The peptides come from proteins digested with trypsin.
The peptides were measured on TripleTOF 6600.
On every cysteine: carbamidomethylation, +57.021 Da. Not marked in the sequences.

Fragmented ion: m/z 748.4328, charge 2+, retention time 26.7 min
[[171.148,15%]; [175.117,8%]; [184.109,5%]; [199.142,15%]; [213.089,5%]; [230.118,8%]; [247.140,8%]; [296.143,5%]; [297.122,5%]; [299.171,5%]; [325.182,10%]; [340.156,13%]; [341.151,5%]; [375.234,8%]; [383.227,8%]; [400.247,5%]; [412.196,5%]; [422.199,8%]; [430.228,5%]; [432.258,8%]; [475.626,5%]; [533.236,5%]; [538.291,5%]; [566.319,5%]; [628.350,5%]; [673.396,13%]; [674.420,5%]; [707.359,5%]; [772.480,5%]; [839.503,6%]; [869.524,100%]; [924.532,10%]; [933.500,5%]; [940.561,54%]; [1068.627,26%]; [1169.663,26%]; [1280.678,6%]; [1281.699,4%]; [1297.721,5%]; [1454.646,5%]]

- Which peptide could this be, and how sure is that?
  VVQTQAPVQLGSLR 99%

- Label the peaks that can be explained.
  171.148 = a2, 175.117 = y1, 199.142 = b2, 299.171 = int QLG, 375.234 = y3, 432.258 = y4, 538.291 = b5-H2O, 673.396 = y6, 707.359 = b7-NH3, 772.480 = y7, 869.524 = y8, 933.500 = b9-H2O, 940.561 = y9, 1068.627 = y10, 1169.663 = y11, 1280.678 = y12-NH3, 1297.721 = y12

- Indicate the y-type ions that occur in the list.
  y1, y3, y4, y6, y7, y8, y9, y10, y11 and y12.

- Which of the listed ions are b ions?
  b2.

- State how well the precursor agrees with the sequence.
  With a calculated m/z of 748.4332, the error comes to -0.5 ppm.

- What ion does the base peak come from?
  The identity of the m/z 869.524 peak is y8: the last 8 residues (PVQLGSLR), charge 1+.